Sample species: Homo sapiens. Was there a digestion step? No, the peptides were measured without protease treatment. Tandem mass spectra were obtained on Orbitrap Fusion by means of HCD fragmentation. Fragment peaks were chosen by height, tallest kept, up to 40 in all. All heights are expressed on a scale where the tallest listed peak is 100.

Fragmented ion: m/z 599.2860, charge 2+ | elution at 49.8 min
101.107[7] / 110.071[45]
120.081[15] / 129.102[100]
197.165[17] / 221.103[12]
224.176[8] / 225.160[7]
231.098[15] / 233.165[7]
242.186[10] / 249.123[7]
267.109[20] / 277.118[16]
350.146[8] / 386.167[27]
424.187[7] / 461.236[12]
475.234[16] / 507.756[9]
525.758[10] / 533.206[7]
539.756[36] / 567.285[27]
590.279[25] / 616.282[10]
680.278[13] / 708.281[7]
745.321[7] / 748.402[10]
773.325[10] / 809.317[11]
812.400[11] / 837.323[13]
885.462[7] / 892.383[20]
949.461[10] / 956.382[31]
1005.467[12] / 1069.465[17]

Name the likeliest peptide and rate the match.
* KLFEFM[Oxidation]HET, 99%

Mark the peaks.
a1: 101.107
immonium H: 110.071
immonium F: 120.081
b2-18: 224.176
b2-17: 225.160
y2-18: 231.098
b2: 242.186
FE-28 internal: 249.123
HE internal: 267.109
FE internal: 277.118
y3: 386.167
FEF internal: 424.187
b7^2+: 475.234
y4: 533.206
b8^2+: 539.756
precursor-64^2+: 567.285
precursor-18^2+: 590.279
y5: 680.278
y6-64: 745.321
b6-64: 748.402
y6: 809.317
b6: 812.400
b7-64: 885.462
y7-64: 892.383
b7: 949.461
y7: 956.382
y8-64: 1005.467
y8: 1069.465